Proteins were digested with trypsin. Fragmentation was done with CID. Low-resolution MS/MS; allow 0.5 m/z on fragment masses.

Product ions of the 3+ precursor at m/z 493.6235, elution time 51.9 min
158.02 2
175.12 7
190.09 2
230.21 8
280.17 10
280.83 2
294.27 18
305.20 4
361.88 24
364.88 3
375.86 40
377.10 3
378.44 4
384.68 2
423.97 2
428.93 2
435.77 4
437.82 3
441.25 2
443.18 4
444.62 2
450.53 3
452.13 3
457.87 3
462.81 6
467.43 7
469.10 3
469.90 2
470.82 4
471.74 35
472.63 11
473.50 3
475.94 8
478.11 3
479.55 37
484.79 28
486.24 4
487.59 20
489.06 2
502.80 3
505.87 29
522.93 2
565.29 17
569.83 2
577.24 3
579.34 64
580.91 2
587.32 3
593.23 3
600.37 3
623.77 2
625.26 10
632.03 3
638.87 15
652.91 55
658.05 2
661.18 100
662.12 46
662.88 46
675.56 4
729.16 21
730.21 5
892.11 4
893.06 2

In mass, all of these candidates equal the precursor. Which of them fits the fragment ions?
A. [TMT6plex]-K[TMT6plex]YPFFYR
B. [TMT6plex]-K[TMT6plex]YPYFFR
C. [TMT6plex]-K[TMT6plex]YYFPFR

Answer: B ([TMT6plex]-K[TMT6plex]YPYFFR). b and y ions matched: 11 for A, 13 for B and 9 for C.

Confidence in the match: 99%
Annotated peaks: y1 = 175.12, b1^2+ = 294.27, y2-NH3 = 305.20, b2^2+ = 375.86, p-H2O^3+ = 487.59, b4^2+ = 505.87, b5^2+ = 579.34, b1 = 587.32, b6^2+ = 652.91, y5 = 729.16, y5 13C = 730.21